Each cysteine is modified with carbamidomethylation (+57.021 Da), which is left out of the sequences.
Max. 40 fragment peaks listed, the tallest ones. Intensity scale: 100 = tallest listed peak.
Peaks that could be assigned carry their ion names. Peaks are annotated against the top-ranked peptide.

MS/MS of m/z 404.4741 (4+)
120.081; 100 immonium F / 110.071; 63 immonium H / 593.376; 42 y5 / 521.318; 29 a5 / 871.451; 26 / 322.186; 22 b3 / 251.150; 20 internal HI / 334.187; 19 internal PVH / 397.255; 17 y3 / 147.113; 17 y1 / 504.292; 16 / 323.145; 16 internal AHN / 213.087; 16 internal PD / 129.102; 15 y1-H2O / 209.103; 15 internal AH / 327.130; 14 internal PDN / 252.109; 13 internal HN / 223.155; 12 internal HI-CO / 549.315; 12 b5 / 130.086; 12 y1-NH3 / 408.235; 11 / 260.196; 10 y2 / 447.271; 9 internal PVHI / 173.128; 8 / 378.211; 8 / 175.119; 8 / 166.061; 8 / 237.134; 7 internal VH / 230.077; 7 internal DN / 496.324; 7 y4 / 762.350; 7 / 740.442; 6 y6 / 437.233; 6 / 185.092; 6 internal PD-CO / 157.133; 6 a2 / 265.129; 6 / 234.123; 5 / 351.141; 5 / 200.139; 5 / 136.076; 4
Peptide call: IAHNLPDNFPVHIK, probability 98%
Molecular formula: C75H115N21O19; Monoisotopic mass: 1613.8678 Da; Mass error: -0.3 ppm; Explained intensity: 81%; Measured neutral mass: 1613.867 Da; Termini: one end was not made by the enzyme

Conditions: The study covers Spodoptera frugiperda and Trichoplusia ni. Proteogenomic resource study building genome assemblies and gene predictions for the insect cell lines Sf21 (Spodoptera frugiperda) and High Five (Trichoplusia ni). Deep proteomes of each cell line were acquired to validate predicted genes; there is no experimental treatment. The sample: strain: Sf21; material: cells; extract: tryptic peptides, high pH reversed-phase prefractionated; method: MaxQuant Andromeda peak list, HCD FTMS. enzyme=trypsin. Fragments with a clear isotope pattern were recalculated as singly charged ions.